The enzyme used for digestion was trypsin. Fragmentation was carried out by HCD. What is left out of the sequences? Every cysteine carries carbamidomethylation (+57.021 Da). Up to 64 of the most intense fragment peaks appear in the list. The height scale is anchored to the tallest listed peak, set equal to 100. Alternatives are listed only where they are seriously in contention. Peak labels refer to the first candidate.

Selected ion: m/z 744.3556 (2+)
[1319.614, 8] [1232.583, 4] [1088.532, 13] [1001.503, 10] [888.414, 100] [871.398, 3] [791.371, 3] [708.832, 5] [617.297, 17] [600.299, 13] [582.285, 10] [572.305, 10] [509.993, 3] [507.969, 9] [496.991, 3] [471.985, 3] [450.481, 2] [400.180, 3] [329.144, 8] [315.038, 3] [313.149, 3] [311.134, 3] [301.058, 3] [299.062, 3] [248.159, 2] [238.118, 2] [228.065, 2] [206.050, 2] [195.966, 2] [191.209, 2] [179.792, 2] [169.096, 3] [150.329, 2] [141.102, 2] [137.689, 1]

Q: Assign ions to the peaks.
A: y6 = 617.297, y8 = 791.371, y9 = 888.414, y10 = 1001.503, y11 = 1088.532, y13 = 1232.583, y14 = 1319.614, y15(2+) = 708.832, b2 = 169.096, b4 = 313.149, b5 = 400.180, b7 = 600.299, y9-NH3 = 871.398, b3-H2O = 238.118, b7-H2O = 582.285, a2 = 141.102, a7 = 572.305, internal-PSGS = 329.144

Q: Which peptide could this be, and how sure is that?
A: APSGSSLPSSPGSNSR, probability 99%

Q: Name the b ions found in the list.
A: b2, b4, b5 and b7.